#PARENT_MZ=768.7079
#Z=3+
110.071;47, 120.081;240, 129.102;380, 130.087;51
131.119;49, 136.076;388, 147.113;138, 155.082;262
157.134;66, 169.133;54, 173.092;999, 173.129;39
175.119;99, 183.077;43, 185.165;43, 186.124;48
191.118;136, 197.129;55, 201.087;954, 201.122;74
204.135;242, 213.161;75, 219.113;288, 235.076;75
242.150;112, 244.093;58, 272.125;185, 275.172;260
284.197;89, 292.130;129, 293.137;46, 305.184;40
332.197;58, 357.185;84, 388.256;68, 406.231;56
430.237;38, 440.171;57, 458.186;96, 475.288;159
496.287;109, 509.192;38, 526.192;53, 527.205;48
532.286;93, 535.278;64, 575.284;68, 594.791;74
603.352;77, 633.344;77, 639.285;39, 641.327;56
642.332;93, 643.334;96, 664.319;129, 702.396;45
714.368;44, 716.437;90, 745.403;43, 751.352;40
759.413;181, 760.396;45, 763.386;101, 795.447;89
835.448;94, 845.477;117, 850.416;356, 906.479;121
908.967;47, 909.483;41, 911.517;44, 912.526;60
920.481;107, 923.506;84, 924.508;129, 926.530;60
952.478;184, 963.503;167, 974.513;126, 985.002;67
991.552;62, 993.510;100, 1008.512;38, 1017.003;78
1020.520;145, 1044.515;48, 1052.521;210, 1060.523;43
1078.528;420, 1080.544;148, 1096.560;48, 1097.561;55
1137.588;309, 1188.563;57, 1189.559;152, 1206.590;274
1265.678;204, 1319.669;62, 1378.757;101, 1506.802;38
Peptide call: AEAESM(+15.99)YQIKYEELQSLAGK - very high
PTMs: oxidation on M6
Formula: C100H158N24O36S
Calculated monoisotopic mass: 2303.0991 Da
Precursor error: +1.2 ppm
Backbone bonds with an ion: 18 of 19
Protein: Keratin, type II cytoskeletal 8 (KRT8, P05787)
Residues: 276-295
Organism: Homo sapiens
Precursor neutral mass: 2303.102 Da
Order not fixed by the main ion series: A1-E2
Annotation: 173.092 [a_2]; 201.087 [b_2]; 136.076 [Imm-Y]; 129.102 [y_1-H2O]; 1137.588 [y_10]; 275.172 [y_3]; 204.135 [y_2]; 1052.521 [y_18²⁺]; 1265.678 [y_11]; 272.125 [b_3]; 952.478 [y_16²⁺]; 475.288 [y_5]; 1020.520 [y_18-CH4SO²⁺]; 147.113 [y_1]; 292.130 [internal-YQ]; 974.513 [y_9]; 845.477 [y_8]; 242.150 [internal-QI]; 920.481 [y_16-CH4SO²⁺]; 1378.757 [y_12]; 835.448 [y_14²⁺]; 716.437 [y_7]; 1017.003 [y_17²⁺]; 633.344 [y_11²⁺]; 603.352 [y_6]; 235.076 [internal-SM(+15.99)]; 201.122 [internal-SL]; 388.256 [y_4]; 985.002 [y_17-CH4SO²⁺]; 130.087 [y_1-NH3]; 186.124 [y_2-H2O]; 908.967 [y_15²⁺]; 745.403 [y_13-NH3²⁺]; 183.077 [b_2-H2O]; 173.129 [internal-SL-CO]; 1506.802 [y_13]

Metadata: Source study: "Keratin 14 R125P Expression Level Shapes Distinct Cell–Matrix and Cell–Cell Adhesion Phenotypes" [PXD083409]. The analysed material came from Homo sapiens. Sample conditions: material: integrin adhesion complexes from keratinocytes; time: 72 h culture; extract: DTBP-crosslinked integrin adhesion complex isolation, in-gel trypsin digestion. The digesting enzyme was trypsin. Instrument for these spectra: Q Exactive HF.